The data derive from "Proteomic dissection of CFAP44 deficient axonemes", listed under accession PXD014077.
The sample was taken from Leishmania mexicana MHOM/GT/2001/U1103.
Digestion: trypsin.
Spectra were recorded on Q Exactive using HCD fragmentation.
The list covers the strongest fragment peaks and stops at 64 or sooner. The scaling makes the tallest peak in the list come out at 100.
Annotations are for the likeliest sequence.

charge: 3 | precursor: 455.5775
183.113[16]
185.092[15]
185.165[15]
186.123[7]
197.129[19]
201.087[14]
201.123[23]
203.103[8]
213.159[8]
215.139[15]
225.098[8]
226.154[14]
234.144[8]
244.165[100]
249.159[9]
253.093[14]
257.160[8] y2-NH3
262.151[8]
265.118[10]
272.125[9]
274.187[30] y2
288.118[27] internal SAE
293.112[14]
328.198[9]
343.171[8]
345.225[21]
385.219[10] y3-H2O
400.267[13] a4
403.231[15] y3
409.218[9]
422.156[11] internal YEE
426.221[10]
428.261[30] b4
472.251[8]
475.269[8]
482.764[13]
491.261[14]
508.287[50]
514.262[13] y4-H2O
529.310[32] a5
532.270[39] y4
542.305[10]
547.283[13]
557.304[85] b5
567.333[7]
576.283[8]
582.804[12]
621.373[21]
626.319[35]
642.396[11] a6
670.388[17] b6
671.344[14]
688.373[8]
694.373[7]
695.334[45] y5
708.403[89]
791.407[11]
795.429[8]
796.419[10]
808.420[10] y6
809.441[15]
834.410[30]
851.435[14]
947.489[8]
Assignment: RISAEIYEEVR (0.99)
PTMs: none; Elemental formula: C59H97N17O20; Error: +0.8 ppm; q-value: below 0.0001; Order taken from the database: R1-A4, V10-R11